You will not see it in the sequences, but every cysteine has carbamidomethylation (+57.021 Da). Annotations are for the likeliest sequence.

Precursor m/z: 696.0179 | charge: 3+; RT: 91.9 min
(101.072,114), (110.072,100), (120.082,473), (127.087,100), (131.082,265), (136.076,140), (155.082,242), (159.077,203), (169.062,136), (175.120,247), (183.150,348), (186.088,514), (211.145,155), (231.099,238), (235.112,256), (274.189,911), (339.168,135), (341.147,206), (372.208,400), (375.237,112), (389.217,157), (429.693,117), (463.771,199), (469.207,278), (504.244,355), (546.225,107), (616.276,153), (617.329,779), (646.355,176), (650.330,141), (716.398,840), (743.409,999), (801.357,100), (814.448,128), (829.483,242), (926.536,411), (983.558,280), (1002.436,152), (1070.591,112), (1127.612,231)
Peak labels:
y1	175.120
y2	274.189
y3	389.217
y4	504.244
y5	617.329
y6	716.398
y7	829.483
y8	926.536
y8(2+)	463.771
y9	983.558
y10	1070.591
y11	1127.612
b2	159.077
a2	131.082
int PG-CO	127.087
int PG	155.082
int PI-CO	183.150
int GQ	186.088
int PI	211.145
int APGN(deam)	341.147
int PGN(deam)AQ	469.207
int PGN(deam)AQF	616.276
immonium Q	101.072
immonium F	120.082
Peptide call: SAPGN(deam)AQFGQGSGPIVLDDVR, probability 0.35; else SAPGNAQ(deam)FGQGSGPIVLDDVR, probability 0.20; else SAPGNAQFGQGSGPIVLDDVR selected as M+1, probability 0.20; else SAPGNAQFGQ(deam)GSGPIVLDDVR, probability 0.20
Measured neutral mass: 2085.032 Da

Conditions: The sample material stems from Homo sapiens. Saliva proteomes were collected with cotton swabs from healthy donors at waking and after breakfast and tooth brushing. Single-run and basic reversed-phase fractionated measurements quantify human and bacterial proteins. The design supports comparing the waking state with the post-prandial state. Sample details: material: saliva; clinical group: healthy; fraction: 3. MS/MS fragmentation: HCD.